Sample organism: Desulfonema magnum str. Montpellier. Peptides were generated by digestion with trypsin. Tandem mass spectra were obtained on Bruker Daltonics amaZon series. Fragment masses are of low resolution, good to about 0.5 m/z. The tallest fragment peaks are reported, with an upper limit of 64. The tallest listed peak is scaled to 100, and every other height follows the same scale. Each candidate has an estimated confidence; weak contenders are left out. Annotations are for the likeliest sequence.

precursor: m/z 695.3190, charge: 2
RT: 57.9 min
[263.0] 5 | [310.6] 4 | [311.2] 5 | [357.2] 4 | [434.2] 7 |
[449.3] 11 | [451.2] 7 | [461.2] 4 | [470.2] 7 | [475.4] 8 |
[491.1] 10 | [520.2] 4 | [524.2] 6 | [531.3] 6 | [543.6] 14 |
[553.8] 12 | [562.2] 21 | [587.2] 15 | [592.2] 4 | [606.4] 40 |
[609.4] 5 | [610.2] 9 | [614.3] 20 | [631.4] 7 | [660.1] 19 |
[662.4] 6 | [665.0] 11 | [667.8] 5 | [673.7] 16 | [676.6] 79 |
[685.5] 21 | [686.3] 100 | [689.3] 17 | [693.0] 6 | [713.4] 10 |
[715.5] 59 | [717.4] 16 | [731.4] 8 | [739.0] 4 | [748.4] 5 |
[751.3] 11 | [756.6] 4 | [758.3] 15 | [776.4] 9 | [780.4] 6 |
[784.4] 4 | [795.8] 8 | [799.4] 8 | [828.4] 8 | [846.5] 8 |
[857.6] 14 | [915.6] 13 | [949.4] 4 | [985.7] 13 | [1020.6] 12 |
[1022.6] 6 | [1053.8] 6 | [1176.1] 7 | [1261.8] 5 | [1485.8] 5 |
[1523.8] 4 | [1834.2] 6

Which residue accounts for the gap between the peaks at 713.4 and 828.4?
The gap is 115.0, which matches aspartate (D), residue mass 115.0.

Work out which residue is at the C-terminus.
Lysine (K)

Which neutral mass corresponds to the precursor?
It comes to 1388.623 Da, via (m/z − 1.00728) × 2.

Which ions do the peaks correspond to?
* 311.2 = b3-NH3
* 357.2 = y6++
* 449.3 = y8-H2O++
* 470.2 = y3
* 475.4 = b4
* 562.2 = b5
* 614.3 = y5
* 631.4 = y11++
* 660.1 = b6-NH3
* 686.3 = precursor-H2O++
* 713.4 = y6
* 748.4 = a7
* 758.3 = b7-H2O
* 776.4 = b7
* 828.4 = y7
* 846.5 = b8-NH3
* 915.6 = y8

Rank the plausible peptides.
1. QQAFSDVSGC(+57.02)YK [99%]

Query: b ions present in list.
b4, b5 and b7.

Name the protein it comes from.
MGS domain-containing protein (dnm_008570, A0A975GKL2), residues 213 to 224.

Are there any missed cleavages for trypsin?
No missed cleavages.

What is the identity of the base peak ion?
The ion precursor-H2O++ gives the peak at m/z 686.3; it corresponds to the whole peptide after loss of water.